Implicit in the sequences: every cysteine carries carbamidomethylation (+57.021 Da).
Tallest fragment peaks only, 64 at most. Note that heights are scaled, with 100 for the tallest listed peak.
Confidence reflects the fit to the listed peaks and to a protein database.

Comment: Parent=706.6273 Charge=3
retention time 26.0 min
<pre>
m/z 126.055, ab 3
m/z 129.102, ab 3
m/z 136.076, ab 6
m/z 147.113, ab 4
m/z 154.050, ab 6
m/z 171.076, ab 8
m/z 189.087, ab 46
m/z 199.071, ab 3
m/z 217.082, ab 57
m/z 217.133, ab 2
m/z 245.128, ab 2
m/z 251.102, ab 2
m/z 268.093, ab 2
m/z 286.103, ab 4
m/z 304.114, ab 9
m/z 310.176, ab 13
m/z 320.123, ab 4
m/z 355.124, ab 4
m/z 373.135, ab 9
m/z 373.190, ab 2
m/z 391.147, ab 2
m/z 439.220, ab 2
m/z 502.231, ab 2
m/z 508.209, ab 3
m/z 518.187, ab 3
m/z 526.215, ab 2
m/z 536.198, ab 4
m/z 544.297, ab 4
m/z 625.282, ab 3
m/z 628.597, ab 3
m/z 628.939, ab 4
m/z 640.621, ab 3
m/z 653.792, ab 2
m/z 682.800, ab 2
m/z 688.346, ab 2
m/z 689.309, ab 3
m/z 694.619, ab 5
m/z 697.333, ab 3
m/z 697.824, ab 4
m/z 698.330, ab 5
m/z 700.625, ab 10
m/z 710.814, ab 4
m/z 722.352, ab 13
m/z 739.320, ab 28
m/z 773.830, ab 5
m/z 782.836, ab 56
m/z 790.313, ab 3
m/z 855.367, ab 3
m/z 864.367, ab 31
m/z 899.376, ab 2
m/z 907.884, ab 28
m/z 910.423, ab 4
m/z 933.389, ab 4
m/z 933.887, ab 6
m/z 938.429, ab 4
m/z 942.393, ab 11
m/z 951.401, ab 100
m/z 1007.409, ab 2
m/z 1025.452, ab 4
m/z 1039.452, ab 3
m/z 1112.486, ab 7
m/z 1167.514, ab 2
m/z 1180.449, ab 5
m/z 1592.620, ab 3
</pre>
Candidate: SESSYSGGGGHSSSEPWEYK
Estimated probability: 0.99
Mass error: -0.4 ppm; Backbone bonds with an ion: 15 of 19; Observed mass: 2116.860 Da; Residues whose order the peaks leave open: S1-E2, S14-E15, P16-W17
Fragment matches: y1 (147.113); y2 (310.176); y3 (439.220); y5 (722.352); y7 (938.429); y8 (1025.452); y9 (1112.486); y10²⁺ (625.282); y11²⁺ (653.792); y13²⁺ (710.814); y14²⁺ (739.320); y15²⁺ (782.836); y16²⁺ (864.367); y17²⁺ (907.884); y18²⁺ (951.401); b2 (217.082); b3 (304.114); b4 (391.147); b13 (1180.449); y1-H2O (129.102); y15-H2O²⁺ (773.830); y16-H2O²⁺ (855.367); y17-NH3²⁺ (899.376); y18-H2O²⁺ (942.393); y19-NH3²⁺ (1007.409); b2-H2O (199.071); b3-H2O (286.103); b4-H2O (373.135); b5-H2O (536.198); a2 (189.087); prec-H2O³⁺ (700.625); SY internal (251.102); imm(Y) (136.076)

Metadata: Conditions of this sample: run type: standard. Precursors were fragmented using HCD. Sample: chemically synthesised peptides.